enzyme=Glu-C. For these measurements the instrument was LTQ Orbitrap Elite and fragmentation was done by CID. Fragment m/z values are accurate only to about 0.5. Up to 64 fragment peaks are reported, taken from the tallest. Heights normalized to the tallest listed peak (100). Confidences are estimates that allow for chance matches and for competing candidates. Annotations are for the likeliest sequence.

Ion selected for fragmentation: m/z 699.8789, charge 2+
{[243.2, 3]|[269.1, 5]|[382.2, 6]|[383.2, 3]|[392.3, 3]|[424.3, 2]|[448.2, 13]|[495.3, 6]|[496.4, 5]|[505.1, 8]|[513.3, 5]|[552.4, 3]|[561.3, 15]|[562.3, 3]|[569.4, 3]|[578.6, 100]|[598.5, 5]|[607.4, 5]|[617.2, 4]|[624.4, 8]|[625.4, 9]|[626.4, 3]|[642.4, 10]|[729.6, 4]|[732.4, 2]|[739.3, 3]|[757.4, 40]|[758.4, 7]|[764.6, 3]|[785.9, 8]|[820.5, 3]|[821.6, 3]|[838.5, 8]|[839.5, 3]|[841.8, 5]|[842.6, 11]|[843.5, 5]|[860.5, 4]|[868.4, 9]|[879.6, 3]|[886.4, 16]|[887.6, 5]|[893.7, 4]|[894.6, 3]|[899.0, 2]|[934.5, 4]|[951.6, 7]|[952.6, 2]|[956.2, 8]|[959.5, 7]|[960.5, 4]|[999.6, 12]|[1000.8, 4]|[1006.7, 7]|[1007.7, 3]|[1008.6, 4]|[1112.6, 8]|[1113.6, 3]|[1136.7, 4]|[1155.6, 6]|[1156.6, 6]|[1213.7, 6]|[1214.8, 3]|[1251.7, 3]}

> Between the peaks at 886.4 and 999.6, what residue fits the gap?
A residue mass of 113.1, that of leucine or isoleucine (L/I), matches the observed gap of 113.2.

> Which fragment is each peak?
269.1 (b3-H2O); 382.2 (b4-H2O); 448.2 (y4); 495.3 (b5-H2O); 513.3 (b5); 561.3 (y5); 562.3 (y5 iso1); 607.4 (y11^2); 624.4 (b6-H2O); 625.4 (b6-NH3); 626.4 (b6-NH3 iso1); 642.4 (b6); 757.4 (y7); 758.4 (y7 iso1); 820.5 (b8-H2O); 838.5 (b8); 839.5 (b8 iso1); 868.4 (y8-H2O); 886.4 (y8); 887.6 (y8 iso1); 934.5 (b9-NH3); 951.6 (b9); 952.6 (b9 iso1); 999.6 (y9); 1008.6 (b10); 1112.6 (y10); 1113.6 (y10 iso1); 1136.7 (b11); 1213.7 (y11); 1214.8 (y11 iso1); 1251.7 (b12)

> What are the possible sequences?
NATLLEPVLGKDE
Probability: 99%

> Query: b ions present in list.
b5, b6, b8, b9, b10, b11 and b12.

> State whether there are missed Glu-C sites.
None were missed.